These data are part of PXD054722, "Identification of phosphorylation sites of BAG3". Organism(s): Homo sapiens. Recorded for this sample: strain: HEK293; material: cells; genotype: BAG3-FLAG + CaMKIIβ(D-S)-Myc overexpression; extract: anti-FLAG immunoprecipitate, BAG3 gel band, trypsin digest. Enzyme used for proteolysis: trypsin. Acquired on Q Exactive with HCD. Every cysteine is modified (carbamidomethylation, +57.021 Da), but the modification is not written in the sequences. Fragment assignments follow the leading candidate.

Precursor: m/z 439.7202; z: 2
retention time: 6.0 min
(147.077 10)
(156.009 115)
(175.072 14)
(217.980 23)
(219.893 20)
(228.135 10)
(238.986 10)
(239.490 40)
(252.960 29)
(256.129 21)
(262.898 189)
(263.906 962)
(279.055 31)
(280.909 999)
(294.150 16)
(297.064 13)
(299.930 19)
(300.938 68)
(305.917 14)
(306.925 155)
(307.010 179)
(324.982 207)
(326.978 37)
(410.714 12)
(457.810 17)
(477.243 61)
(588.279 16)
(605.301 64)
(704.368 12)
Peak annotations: 477.243 (y5) | 605.301 (y6) | 704.368 (y7) | 175.072 (b2) | 588.279 (y6-NH3) | 294.150 (y6-H2O(2+)) | 256.129 (b3-H2O) | 147.077 (a2)
Candidate: SSVQGASSR
Estimated probability: 90%
PTMs: none
Chemical formula: C33H59N13O15
Theoretical neutral mass: 877.4254 Da
Explained intensity: 6%
Bonds covered: 3 of 8
From protein: BAG family molecular chaperone regulator 3 (BAG3, O95817)
Residues: 268-276
Taxon: Homo sapiens